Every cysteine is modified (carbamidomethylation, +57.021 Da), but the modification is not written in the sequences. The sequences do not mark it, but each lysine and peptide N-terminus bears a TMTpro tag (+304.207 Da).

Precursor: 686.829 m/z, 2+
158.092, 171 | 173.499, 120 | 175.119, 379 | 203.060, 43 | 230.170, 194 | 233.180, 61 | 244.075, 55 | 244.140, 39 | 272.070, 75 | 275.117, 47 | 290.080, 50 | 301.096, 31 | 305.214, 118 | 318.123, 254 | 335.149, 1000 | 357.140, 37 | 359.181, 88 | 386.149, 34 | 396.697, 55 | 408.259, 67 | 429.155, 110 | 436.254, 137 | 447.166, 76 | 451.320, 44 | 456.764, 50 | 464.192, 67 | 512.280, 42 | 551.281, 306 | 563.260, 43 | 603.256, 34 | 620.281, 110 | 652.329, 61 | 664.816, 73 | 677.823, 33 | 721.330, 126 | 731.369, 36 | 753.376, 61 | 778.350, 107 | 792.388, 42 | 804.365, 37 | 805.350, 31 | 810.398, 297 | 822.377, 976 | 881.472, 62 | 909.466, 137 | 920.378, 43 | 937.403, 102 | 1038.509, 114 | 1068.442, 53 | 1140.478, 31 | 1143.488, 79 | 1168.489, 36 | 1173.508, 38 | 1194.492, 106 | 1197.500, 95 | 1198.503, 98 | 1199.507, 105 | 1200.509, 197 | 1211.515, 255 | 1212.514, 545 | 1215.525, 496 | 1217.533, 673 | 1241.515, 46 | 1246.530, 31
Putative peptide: MDTTGVECR
How sure: almost certain
Mods: only the fixed ones | Monoisotopic mass: 1371.6447 Da | Bonds covered: 8 of 8 | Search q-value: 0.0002 | Protein match: Adenylate cyclase type 9 (Adcy9, M0R5U4) | Protein positions: 1217-1225 | Organism: Rattus norvegicus | Measured neutral mass: 1371.643 Da
Peak labels:
175.12,y1
335.15,y2
464.19,y3
563.26,y4
620.28,y5
721.33,y6
822.38,y7
937.40,y8
436.25,b1
551.28,b2
652.33,b3
753.38,b4
810.40,b5
909.47,b6
1038.51,b7
158.09,y1-NH3
318.12,y2-NH3
447.17,y3-NH3
603.26,y5-NH3
804.37,y7-H2O
805.35,y7-NH3
920.38,y8-NH3
792.39,b5-H2O
408.26,a1
881.47,a6
677.82,prec-H2O^2
272.07,internal EC-H2O
290.08,internal EC
305.21,tag ion

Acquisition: Sample organism: Rattus norvegicus. Recorded for this sample: material: whole brain. Peptides were generated by digestion with trypsin. Fragmentation by HCD; spectra measured on Orbitrap Fusion.